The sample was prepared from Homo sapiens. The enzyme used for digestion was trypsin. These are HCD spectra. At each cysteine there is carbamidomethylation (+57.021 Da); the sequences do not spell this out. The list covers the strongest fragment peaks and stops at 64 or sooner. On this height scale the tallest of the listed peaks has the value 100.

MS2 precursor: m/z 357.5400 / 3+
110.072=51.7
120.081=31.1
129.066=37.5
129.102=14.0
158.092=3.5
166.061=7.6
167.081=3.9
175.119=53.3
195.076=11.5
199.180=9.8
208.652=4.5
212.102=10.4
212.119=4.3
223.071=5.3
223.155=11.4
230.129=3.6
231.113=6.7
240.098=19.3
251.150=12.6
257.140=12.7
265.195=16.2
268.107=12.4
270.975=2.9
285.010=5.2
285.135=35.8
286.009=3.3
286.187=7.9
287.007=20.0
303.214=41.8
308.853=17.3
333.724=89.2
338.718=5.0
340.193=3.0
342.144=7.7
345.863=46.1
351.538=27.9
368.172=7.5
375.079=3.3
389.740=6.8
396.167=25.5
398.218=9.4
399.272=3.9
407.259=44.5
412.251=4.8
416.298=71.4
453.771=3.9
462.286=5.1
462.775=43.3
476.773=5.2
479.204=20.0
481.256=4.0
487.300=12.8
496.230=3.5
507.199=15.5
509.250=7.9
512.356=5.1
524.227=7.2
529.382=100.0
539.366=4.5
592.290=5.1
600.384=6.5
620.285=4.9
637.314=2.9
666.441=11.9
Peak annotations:
  175.119 y1
  303.214 y2
  416.298 y3
  208.652 y3²⁺
  529.382 y4
  265.195 y4²⁺
  666.441 y5
  333.724 y5²⁺
  407.259 y6²⁺
  158.092 y1-NH3
  286.187 y2-NH3
  399.272 y3-NH3
  512.356 y4-NH3
  462.775 y7-NH3²⁺
  240.098 b2-H2O
  524.227 b4-H2O
  637.314 b5-H2O
  351.538 p-H2O³⁺
  223.155 int(HL-CO)
  251.150 int(HL)
  257.140 int(FH-CO)
  285.135 int(FH)
  398.218 int(FHL)
  110.072 imm H
  120.081 imm F
Proposed peptide: EQFHLLKR (confidence 0.90)
Modifications: none; Molecular formula: C49H79N15O12; Error: -4.7 ppm; Intensity explained: 65%; Cleavages seen: 6 of 7; Protein's organism: Homo sapiens; Neutral mass: 1069.598 Da